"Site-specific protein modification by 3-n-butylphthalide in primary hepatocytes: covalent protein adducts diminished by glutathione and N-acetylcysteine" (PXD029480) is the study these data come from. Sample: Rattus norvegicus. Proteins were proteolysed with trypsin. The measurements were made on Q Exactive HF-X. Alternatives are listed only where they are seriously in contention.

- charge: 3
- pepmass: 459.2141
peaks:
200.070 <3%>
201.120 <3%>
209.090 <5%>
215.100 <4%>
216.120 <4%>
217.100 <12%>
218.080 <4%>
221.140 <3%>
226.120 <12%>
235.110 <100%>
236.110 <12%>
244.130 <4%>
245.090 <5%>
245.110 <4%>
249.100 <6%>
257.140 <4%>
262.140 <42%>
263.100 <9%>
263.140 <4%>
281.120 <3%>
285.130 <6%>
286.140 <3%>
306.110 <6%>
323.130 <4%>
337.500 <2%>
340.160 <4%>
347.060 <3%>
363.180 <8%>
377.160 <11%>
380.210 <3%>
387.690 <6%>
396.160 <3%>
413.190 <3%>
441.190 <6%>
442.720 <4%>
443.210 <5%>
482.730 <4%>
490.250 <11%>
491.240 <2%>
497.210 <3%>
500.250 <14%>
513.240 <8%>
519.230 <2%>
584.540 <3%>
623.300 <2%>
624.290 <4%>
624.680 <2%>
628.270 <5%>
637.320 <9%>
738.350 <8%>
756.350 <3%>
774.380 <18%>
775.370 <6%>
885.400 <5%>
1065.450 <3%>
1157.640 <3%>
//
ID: DFNPQHFLDDK
Certainty: confident
Mods: none; Error: +0.0 ppm; Backbone bonds with an ion: 7 of 10; Protein's organism: Rattus norvegicus
Peak assignments: 262.140: y2, 377.160: y3, 490.250: y4, 637.320: y5, 774.380: y6, 387.690: y6(2+), 500.250: y8(2+), 263.100: b2, 244.130: y2-18, 245.110: y2-17, 885.400: y7-17, 442.720: y7-18(2+), 443.210: y7-17(2+), 245.090: b2-18, 491.240: b8-18(2+), 235.110: a2, 226.120: int. PQ, 340.160: int. NPQ, 363.180: int. PQH, 413.190: int. QHF